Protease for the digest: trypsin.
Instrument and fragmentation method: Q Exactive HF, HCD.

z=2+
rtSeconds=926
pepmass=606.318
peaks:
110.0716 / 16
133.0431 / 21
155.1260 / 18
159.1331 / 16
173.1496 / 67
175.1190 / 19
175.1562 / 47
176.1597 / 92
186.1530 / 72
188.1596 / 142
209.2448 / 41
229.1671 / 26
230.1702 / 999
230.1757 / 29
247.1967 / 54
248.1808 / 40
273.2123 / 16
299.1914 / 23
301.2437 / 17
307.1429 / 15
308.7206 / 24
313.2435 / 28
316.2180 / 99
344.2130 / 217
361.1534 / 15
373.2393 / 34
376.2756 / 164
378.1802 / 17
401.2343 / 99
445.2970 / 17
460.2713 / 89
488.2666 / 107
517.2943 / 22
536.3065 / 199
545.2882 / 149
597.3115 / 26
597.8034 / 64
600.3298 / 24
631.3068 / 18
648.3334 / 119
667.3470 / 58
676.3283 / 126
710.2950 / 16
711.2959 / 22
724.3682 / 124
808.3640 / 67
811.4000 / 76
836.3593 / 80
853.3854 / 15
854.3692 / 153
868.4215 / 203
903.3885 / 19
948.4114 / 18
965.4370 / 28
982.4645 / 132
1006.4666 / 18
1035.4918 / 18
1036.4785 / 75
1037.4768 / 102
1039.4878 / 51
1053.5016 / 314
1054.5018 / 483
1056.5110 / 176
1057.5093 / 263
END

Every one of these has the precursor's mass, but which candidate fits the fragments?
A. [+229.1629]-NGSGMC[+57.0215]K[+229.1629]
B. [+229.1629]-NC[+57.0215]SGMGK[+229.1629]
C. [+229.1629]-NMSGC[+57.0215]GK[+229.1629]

Option A. The b and y ions that match come to 12 for A, 4 for B and 4 for C.

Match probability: 99%
Ions assigned: [(376.2756, "y1"), (536.3065, "y2"), (667.3470, "y3"), (724.3682, "y4"), (811.4000, "y5"), (868.4215, "y6"), (344.2130, "b1"), (401.2343, "b2"), (488.2666, "b3"), (545.2882, "b4"), (676.3283, "b5"), (836.3593, "b6"), (316.2180, "a1"), (373.2393, "a2"), (460.2713, "a3"), (517.2943, "a4"), (648.3334, "a5"), (808.3640, "a6"), (597.3115, "precursor-H2O^2"), (597.8034, "precursor-NH3^2"), (133.0431, "imm. C(cam)"), (230.1702, "intact tag")]